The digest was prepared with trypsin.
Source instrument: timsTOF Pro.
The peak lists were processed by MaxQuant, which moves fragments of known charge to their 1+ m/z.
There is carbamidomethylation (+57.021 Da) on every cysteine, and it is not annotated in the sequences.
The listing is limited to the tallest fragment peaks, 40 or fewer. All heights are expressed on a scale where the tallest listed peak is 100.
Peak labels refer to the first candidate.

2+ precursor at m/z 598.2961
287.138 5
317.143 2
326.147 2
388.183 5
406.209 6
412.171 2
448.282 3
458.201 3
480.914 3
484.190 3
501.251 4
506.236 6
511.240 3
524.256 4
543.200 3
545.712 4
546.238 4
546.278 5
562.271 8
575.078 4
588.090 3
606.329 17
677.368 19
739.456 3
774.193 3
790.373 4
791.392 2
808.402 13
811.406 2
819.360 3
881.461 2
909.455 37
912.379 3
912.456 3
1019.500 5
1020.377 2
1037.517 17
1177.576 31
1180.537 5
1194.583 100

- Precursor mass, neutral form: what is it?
  1194.578 Da, where the mass equals 2 times (m/z − 1.00728).

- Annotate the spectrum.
  y3 = 406.21 | y4 = 606.33 | y5 = 677.37 | y6 = 808.40 | y7 = 909.46 | y8 = 1037.52 | b3 = 287.14 | b4 = 388.18 | b7 = 790.37 | y6-NH3 = 791.39 | y8-H2O = 1019.50 | int. SQT = 317.14

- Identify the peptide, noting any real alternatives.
  - ASQTMAK[Lactyl]CVK: 90%

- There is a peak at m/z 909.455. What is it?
  Ion: y7. m/z: 909.455. Corresponds to the last 7 residues (TMAKCVK), charge 1+.

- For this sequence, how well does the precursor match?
  Theoretical m/z = 598.2941, thus error = +3.3 ppm.